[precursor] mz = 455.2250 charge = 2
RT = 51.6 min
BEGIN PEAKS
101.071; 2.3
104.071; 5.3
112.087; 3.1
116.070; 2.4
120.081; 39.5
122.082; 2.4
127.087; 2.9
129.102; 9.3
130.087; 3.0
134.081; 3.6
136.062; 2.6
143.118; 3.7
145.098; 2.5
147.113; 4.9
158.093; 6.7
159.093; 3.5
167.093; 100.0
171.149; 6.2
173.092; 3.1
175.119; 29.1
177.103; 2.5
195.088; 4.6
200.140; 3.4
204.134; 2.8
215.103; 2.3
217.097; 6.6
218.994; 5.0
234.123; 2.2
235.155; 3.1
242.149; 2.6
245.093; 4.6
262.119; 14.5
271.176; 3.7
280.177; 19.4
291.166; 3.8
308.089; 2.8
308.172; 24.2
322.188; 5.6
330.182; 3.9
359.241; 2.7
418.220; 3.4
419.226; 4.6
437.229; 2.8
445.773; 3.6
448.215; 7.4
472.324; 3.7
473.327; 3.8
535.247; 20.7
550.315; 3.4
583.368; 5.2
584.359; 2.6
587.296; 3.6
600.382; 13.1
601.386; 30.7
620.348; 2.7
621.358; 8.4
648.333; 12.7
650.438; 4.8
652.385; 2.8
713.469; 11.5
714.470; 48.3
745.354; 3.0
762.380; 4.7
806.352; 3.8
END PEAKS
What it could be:
1. FNISTD[+57.0215]R (0.75)
2. none of these (0.25)
Peaks accounted for:
immonium R-NH3 112.087
immonium F 120.081
y1-NH3 158.093
y1 175.119
a2 234.123
b2-NH3 245.093
b2 262.119
y3 448.215
y4 535.247
y5 648.333
y6-NH3 745.354
y6 762.380

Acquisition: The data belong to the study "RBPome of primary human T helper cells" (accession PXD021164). The sample is from Homo sapiens. Enzymatic digestion was performed using trypsin. MS2 spectra: HCD, acquired on Q Exactive HF.